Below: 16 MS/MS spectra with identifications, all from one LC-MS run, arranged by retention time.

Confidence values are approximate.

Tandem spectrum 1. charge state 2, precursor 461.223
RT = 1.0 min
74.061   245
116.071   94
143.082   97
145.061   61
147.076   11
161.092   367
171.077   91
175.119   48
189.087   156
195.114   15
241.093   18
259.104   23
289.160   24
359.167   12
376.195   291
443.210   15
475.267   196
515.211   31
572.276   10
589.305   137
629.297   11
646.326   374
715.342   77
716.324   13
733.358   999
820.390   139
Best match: TSSGNVSNR
Probability: 0.99
Explained intensity: 93%
Bonds covered: 8 of 8
Protein: Transcription elongation factor A protein 1 (TCEA1, P23193)
Taxon: Homo sapiens
Measured neutral mass: 920.431 Da
Order taken from the database: none
Peak annotations:
mz,ion
175.119,y1
289.160,y2
376.195,y3
475.267,y4
589.305,y5
646.326,y6
733.358,y7
820.390,y8
189.087,b2
359.167,y3-NH3
572.276,y5-NH3
629.297,y6-NH3
715.342,y7-H2O
716.324,y7-NH3
171.077,b2-H2O
74.061,a1
161.092,a2
145.061,internal SG
241.093,internal SGN-H2O
259.104,internal SGN

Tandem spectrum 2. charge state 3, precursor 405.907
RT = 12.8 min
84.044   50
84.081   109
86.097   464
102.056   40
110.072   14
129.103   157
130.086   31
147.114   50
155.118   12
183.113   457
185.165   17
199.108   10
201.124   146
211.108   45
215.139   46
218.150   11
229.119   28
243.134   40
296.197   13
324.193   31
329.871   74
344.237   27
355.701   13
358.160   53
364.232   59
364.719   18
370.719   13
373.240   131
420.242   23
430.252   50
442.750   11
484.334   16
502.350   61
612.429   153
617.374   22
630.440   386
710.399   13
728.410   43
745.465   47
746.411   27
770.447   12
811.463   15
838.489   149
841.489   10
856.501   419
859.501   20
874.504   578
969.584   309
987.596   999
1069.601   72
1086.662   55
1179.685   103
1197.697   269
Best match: EVIEDKRKAK
Probability: 0.99
Explained intensity: 75%
Bonds covered: 8 of 9
Protein: Serine/threonine kinase-like domain-containing protein STKLD1 (STKLD1, Q8NE28)
Taxon: Homo sapiens
Measured neutral mass: 1214.699 Da
Order taken from the database: R7-K8
Peak annotations:
mz,ion
147.114,y1
218.150,y2
502.350,y4
630.440,y5
745.465,y6
373.240,y6++
874.504,y7
987.596,y8
329.871,y8+++
1086.662,y9
229.119,b2
1069.601,b9
129.103,y1-H2O
130.086,y1-NH3
484.334,y4-H2O
364.232,y6-H2O++
364.719,y6-NH3++
856.501,y7-H2O
969.584,y8-H2O
211.108,b2-H2O
324.193,b3-H2O
102.056,a1
201.124,a2
215.139,internal IE-CO
243.134,internal IE
358.160,internal IED
84.044,immonium E-H2O
84.081,immonium K-NH3
86.097,immonium L/I

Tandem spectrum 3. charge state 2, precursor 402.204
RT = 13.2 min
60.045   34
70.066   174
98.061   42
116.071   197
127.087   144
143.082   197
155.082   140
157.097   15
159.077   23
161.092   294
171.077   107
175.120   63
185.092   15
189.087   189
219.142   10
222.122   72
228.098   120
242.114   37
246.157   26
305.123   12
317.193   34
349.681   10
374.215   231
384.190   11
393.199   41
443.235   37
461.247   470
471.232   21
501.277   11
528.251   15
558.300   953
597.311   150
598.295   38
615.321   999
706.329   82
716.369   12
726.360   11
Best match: STGPSGAAR
Probability: 0.99
Explained intensity: 92%
Bonds covered: 8 of 8
Protein: Transmembrane protein 70, mitochondrial (TMEM70, Q9BUB7)
Taxon: Homo sapiens
Measured neutral mass: 802.393 Da
Order taken from the database: none
Peak annotations:
mz,ion
175.120,y1
246.157,y2
317.193,y3
374.215,y4
461.247,y5
558.300,y6
615.321,y7
716.369,y8
189.087,b2
443.235,y5-H2O
222.122,y5-H2O++
597.311,y7-H2O
598.295,y7-NH3
349.681,y8-H2O++
171.077,b2-H2O
228.098,b3-H2O
60.045,a1
161.092,a2
393.199,precursor-H2O++
127.087,internal GP-CO
143.082,internal AA
155.082,internal GP
157.097,internal PS-CO
159.077,internal TG
185.092,internal PS
242.114,internal GPS
384.190,internal PSGAA
70.066,immonium P

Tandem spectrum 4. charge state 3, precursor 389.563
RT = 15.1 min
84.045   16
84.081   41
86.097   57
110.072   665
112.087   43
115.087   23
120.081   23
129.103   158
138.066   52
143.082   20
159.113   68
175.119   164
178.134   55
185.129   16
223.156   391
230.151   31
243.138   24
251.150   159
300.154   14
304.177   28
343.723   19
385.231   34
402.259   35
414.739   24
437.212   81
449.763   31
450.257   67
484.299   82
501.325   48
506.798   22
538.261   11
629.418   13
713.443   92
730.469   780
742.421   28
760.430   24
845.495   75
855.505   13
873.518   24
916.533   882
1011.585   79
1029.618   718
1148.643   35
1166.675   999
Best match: HIADTKVARR
Probability: 0.99
Explained intensity: 89%
Bonds covered: 8 of 9
Protein: Eukaryotic translation initiation factor 3 subunit L (EIF3L, Q9Y262)
Taxon: Homo sapiens
Measured neutral mass: 1165.667 Da
Order taken from the database: A8-R9
Peak annotations:
mz,ion
175.119,y1
402.259,y3
501.325,y4
629.418,y5
730.469,y6
845.495,y7
916.533,y8
1029.618,y9
251.150,b2
437.212,b4
538.261,b5
385.231,y3-NH3
484.299,y4-NH3
713.443,y6-NH3
414.739,y7-NH3++
449.763,y8-H2O++
450.257,y8-NH3++
506.798,y9-NH3++
304.177,b3-H2O
223.156,a2
1166.675,precursor
185.129,internal IA
230.151,internal TK
300.154,internal IAD
84.081,immonium K-NH3
86.097,immonium L/I
110.072,immonium H
112.087,immonium R-NH3

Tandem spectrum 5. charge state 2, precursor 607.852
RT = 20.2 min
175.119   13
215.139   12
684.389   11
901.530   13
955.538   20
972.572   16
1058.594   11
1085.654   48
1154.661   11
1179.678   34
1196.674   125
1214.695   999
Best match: ELASIKNRQR
Probability: 0.90
Explained intensity: 86%
Bonds covered: 4 of 9
Protein: Ran-binding protein 9 (RANBP9, Q96S59)
Taxon: Homo sapiens
Measured neutral mass: 1213.689 Da
Order taken from the database: S4-Q9
Peak annotations:
mz,ion
175.119,y1
901.530,y7
972.572,y8
1085.654,y9
684.389,y5-NH3
955.538,y8-NH3
215.139,a2
1214.695,precursor

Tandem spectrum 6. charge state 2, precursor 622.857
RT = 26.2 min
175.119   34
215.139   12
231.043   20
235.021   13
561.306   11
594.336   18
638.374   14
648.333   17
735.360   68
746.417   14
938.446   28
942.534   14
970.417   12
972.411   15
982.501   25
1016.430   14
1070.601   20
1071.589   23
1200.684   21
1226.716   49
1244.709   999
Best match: LTQRSSGLVQR
Probability: 0.90
Explained intensity: 76%
Bonds covered: 4 of 10
Protein: Golgi phosphoprotein 3 (GOLPH3, Q9H4A6)
Taxon: Homo sapiens
Measured neutral mass: 1243.699 Da
Order taken from the database: L1-T2, Q3-R4, S5-V9
Peak annotations:
mz,ion
175.119,y1
746.417,y7
215.139,b2
942.534,b9
1070.601,b10
1244.709,precursor

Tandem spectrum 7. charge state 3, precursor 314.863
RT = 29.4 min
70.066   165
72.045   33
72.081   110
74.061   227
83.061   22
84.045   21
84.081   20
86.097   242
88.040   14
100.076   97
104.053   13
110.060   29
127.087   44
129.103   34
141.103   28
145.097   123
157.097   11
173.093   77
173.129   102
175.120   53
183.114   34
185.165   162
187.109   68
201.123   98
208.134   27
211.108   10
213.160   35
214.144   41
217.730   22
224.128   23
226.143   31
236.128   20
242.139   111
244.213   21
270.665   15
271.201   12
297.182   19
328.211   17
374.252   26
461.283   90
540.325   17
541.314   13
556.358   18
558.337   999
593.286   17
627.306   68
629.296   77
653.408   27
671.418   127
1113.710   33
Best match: ATVIPSAKR
Probability: 0.99
Explained intensity: 74%
Bonds covered: 6 of 8
Protein: Putative CENPB DNA-binding domain-containing protein 1 (CENPBD1P, B2RD01)
Taxon: Homo sapiens
Measured neutral mass: 941.567 Da
Order taken from the database: A1-T2, A7-K8
Peak annotations:
mz,ion
175.120,y1
374.252,y3
461.283,y4
558.337,y5
671.418,y6
173.093,b2
540.325,y5-H2O
541.314,y5-NH3
270.665,y5-H2O++
653.408,y6-H2O
145.097,a2
173.129,internal TV-CO
183.114,internal TV-H2O
185.165,internal VI-CO
201.123,internal TV
213.160,internal VI
70.066,immonium P
72.081,immonium V
74.061,immonium T
84.081,immonium K-NH3
86.097,immonium L/I

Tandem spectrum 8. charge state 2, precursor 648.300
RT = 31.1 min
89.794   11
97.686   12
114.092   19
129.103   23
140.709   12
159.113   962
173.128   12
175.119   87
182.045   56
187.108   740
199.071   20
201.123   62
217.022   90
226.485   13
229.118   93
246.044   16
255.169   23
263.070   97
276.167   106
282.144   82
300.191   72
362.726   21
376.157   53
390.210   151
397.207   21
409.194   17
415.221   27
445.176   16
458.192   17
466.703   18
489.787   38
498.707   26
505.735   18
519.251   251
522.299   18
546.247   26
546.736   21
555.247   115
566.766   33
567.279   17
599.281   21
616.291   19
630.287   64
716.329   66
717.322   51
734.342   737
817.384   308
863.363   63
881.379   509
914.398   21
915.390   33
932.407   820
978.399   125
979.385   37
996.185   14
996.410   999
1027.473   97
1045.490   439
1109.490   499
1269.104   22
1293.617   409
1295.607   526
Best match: SVIDM(ox)SQENTR
Probability: 0.99
Explained intensity: 81%
Bonds covered: 8 of 10
Protein: Synaptotagmin-like protein 2 (SYTL2, Q9HCH5)
Taxon: Homo sapiens
Measured neutral mass: 1294.585 Da
Order taken from the database: S1-V2, S6-Q7
Peak annotations:
mz,ion
175.119,y1
276.167,y2
390.210,y3
519.251,y4
734.342,y6
881.379,y7
996.410,y8
498.707,y8++
1109.490,y9
555.247,y9++
187.108,b2
300.191,b3
415.221,b4
630.287,y5-NH3
716.329,y6-H2O
717.322,y6-NH3
817.384,y7-CH4SO
863.363,y7-H2O
932.407,y8-CH4SO
978.399,y8-H2O
979.385,y8-NH3
1045.490,y9-CH4SO
546.247,y9-H2O++
546.736,y9-NH3++
397.207,b4-H2O
159.113,a2
201.123,internal ID-CO
229.118,internal ID
263.070,internal DM(ox)
376.157,internal IDM(ox)

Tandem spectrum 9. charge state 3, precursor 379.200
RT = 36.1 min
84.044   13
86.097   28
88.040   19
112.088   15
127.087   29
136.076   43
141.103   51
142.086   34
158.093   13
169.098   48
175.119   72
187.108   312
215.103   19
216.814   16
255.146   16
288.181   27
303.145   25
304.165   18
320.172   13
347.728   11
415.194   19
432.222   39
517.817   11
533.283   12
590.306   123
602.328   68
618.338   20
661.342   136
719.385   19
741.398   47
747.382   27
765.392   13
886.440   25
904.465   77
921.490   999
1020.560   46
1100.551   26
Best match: DVYRGLQER
Probability: 0.99
Explained intensity: 74%
Bonds covered: 6 of 8
Protein: N-alpha-acetyltransferase 15, NatA auxiliary subunit (NAA15, Q9BXJ9)
Taxon: Homo sapiens
Measured neutral mass: 1134.578 Da
Order taken from the database: Y3-R4, G5-L6
Peak annotations:
mz,ion
175.119,y1
304.165,y2
432.222,y3
602.328,y5
921.490,y7
1020.560,y8
215.103,b2
158.093,y1-NH3
415.194,y3-NH3
741.398,y6-NH3
904.465,y7-NH3
88.040,a1
187.108,a2
320.172,internal YR
84.044,immonium E-H2O
86.097,immonium L/I
112.088,immonium R-NH3
136.076,immonium Y

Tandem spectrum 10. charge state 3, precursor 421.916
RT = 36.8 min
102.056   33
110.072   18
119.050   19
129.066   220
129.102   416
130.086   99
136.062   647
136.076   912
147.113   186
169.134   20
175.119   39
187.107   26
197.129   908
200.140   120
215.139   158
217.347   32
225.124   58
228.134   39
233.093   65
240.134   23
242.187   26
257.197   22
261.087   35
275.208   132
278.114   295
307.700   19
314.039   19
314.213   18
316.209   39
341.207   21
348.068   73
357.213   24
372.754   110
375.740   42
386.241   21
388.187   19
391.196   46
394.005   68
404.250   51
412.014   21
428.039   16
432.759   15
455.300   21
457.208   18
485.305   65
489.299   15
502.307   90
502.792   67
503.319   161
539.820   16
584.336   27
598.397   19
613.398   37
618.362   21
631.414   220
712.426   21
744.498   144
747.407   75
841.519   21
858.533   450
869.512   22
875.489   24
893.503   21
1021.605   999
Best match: EIYNIKVEKK
Probability: 0.99
Explained intensity: 65%
Bonds covered: 8 of 9
Protein: eIF-2-alpha kinase GCN2 (EIF2AK4, Q9P2K8)
Taxon: Homo sapiens
Measured neutral mass: 1262.726 Da
Order taken from the database: E1-I2
Peak annotations:
mz,ion
147.113,y1
275.208,y2
404.250,y3
503.319,y4
631.414,y5
316.209,y5++
744.498,y6
372.754,y6++
858.533,y7
1021.605,y8
341.207,y8+++
129.102,y1-H2O
130.086,y1-NH3
257.197,y2-H2O
386.241,y3-H2O
485.305,y4-H2O
613.398,y5-H2O
307.700,y5-NH3++
841.519,y7-NH3
502.792,y8-NH3++
225.124,b2-H2O
388.187,b3-H2O
102.056,a1
215.139,a2
200.140,internal NI-CO
228.134,internal NI
242.187,internal IK
278.114,internal YN
357.213,internal KVE
391.196,internal IYN
455.300,internal NIKV
136.076,immonium Y

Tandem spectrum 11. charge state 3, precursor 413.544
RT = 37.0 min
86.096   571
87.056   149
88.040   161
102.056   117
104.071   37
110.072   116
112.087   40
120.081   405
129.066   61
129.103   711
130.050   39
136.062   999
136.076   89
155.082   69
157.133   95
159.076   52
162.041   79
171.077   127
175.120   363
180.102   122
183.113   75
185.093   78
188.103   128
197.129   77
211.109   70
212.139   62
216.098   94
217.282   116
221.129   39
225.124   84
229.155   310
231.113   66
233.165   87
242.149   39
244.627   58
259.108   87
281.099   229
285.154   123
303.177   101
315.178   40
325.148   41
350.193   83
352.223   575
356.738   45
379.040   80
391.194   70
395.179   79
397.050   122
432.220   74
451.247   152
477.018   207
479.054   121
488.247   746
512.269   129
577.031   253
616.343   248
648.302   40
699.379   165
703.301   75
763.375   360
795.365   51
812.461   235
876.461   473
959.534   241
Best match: NTFLM(ox)KPSER
Probability: 0.99
Explained intensity: 42%
Bonds covered: 7 of 9
Protein: Methylmalonate-semialdehyde/malonate-semialdehyde dehydrogenase [acylating], mitochondrial (ALDH6A1, Q02252)
Taxon: Homo sapiens
Measured neutral mass: 1237.610 Da
Order taken from the database: N1-T2, S8-E9
Peak annotations:
mz,ion
175.120,y1
391.194,y3
488.247,y4
244.627,y4++
616.343,y5
763.375,y6
876.461,y7
512.269,y8++
216.098,b2
699.379,y6-CH4SO
812.461,y7-CH4SO
959.534,y8-CH4SO
87.056,a1
188.103,a2
86.096,immonium L/I
102.056,immonium E
112.087,immonium R-NH3
120.081,immonium F

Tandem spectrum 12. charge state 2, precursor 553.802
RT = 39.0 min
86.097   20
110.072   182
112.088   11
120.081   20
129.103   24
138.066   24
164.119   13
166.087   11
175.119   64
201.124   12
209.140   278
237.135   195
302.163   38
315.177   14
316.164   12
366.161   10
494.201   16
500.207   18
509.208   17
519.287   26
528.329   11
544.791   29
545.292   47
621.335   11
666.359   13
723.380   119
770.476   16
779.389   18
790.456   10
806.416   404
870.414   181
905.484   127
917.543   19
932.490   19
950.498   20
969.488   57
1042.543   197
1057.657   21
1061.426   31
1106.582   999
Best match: RTVEFVAER
Probability: 0.90
Explained intensity: 8%
Bonds covered: 3 of 8
Protein: Codanin-1 (CDAN1, Q8IWY9)
Taxon: Homo sapiens
Measured neutral mass: 1105.589 Da
Order taken from the database: T2-E4, F5-E8
Peak annotations:
mz,ion
175.119,y1
621.335,y5
950.498,y8
932.490,b8
302.163,y5-H2O++
544.791,precursor-H2O++
545.292,precursor-NH3++
112.088,immonium R-NH3
120.081,immonium F
Likely co-fragmented peptide: HVM(ox)GFSVTGR (2+), giving b2 237.135, y5 519.287, y6 666.359, y7 723.380, y8 870.414, y9 969.488

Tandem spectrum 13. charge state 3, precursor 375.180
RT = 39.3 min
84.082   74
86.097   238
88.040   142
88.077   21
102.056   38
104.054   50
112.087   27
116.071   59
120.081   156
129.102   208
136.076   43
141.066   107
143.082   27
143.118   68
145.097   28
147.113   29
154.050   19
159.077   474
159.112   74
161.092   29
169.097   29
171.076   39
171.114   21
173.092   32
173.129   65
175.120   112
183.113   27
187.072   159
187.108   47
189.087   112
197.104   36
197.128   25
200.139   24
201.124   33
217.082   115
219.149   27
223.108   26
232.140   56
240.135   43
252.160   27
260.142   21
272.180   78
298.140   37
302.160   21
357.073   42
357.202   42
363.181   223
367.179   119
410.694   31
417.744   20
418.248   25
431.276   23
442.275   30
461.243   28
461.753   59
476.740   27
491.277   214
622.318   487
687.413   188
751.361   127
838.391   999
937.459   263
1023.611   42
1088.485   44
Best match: DAVSEMKMGR
Probability: 0.99
Explained intensity: 66%
Bonds covered: 8 of 9
Measured neutral mass: 1122.518 Da
Order taken from the database: D1-A2
Peak annotations:
mz,ion
175.120,y1
232.140,y2
363.181,y3
491.277,y4
622.318,y5
751.361,y6
838.391,y7
937.459,y8
187.072,b2
367.179,y6-H2O++
410.694,y7-H2O++
88.040,a1
159.077,a2
143.118,internal AV-CO
159.112,internal VS-CO
169.097,internal VS-H2O
171.114,internal AV
187.108,internal VS
189.087,internal SE-CO
217.082,internal SE
260.142,internal MK
84.082,immonium K-NH3
102.056,immonium E
104.054,immonium M
112.087,immonium R-NH3

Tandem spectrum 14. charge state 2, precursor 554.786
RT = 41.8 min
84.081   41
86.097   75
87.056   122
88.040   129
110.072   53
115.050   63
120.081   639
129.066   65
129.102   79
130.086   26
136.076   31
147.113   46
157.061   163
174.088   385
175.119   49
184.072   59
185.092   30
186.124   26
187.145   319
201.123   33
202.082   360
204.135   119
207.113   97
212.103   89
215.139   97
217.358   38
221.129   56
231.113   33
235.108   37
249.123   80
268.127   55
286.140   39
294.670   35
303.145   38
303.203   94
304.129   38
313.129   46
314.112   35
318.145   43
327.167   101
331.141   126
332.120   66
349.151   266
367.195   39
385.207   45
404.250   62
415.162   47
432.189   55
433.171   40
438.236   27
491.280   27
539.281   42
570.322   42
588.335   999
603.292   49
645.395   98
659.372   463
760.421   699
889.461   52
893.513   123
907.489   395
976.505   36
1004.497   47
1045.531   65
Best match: NSFTAPSTVGK
Probability: 0.99
Explained intensity: 74%
Bonds covered: 9 of 10
Protein: Poly(A)-specific ribonuclease PARN (PARN, O95453)
Taxon: Homo sapiens
Measured neutral mass: 1107.557 Da
Order taken from the database: N1-S2
Peak annotations:
mz,ion
147.113,y1
204.135,y2
303.203,y3
404.250,y4
491.280,y5
588.335,y6
294.670,y6++
659.372,y7
760.421,y8
907.489,y9
202.082,b2
349.151,b3
129.102,y1-H2O
130.086,y1-NH3
186.124,y2-H2O
570.322,y6-H2O
976.505,y10-H2O
184.072,b2-H2O
331.141,b3-H2O
332.120,b3-NH3
432.189,b4-H2O
433.171,b4-NH3
87.056,a1
174.088,a2
185.092,internal PS
201.123,internal TV
207.113,internal SF-CO
221.129,internal FT-CO
231.113,internal FT-H2O
235.108,internal SF
249.123,internal FT
268.127,internal PST-H2O
286.140,internal PST
385.207,internal PSTV
84.081,immonium K-NH3
120.081,immonium F

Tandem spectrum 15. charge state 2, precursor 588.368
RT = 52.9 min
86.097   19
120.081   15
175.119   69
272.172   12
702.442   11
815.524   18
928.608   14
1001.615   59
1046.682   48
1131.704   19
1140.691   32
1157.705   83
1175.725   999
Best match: ETIIRIFKR
Probability: 0.90
Explained intensity: 90%
Bonds covered: 2 of 8
Protein: eIF-2-alpha kinase GCN2 (EIF2AK4, Q9P2K8)
Taxon: Homo sapiens
Measured neutral mass: 1174.721 Da
Order taken from the database: T2-K8
Peak annotations:
mz,ion
175.119,y1
1046.682,y8
1001.615,b8
702.442,y5-NH3
815.524,y6-NH3
928.608,y7-NH3
1175.725,precursor
86.097,immonium L/I
120.081,immonium F

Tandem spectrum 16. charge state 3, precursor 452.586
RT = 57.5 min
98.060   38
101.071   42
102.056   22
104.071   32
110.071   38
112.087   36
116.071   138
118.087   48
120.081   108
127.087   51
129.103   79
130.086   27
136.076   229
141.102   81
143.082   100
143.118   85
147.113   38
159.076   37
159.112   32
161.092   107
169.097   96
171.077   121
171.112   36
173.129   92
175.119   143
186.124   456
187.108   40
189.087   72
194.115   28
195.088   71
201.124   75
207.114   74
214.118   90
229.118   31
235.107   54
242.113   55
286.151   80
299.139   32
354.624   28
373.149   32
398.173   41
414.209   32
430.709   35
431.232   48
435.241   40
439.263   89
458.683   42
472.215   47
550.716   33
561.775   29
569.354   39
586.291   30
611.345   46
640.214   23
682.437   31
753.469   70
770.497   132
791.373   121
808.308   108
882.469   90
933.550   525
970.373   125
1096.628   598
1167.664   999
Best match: STAYYALVVRGR
Probability: 0.90
Explained intensity: 43%
Bonds covered: 4 of 11
Protein: Fatty acid synthase (FASN, P49327)
Taxon: Homo sapiens
Measured neutral mass: 1354.736 Da
Order taken from the database: S1-T2, A6-G11
Peak annotations:
mz,ion
175.119,y1
770.497,y7
1096.628,y9
1167.664,y10
189.087,b2
569.354,y5-NH3
682.437,y6-NH3
753.469,y7-NH3
171.077,b2-H2O
242.113,b3-H2O
161.092,a2
207.114,internal AY-CO
235.107,internal AY
398.173,internal AYY
112.087,immonium R-NH3
136.076,immonium Y

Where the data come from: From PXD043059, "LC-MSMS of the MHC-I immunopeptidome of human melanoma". In terms of species, the sample is from Homo sapiens. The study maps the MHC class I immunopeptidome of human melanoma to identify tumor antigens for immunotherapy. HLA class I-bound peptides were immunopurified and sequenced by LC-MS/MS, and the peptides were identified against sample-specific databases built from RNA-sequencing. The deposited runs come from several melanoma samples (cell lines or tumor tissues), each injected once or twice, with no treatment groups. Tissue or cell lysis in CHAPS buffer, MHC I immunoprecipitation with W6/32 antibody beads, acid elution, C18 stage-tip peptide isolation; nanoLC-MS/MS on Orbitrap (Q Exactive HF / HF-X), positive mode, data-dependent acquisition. Conditions of this sample: extract: MHC class I immunoprecipitated peptides. The experiment did not involve protease digestion of the sample.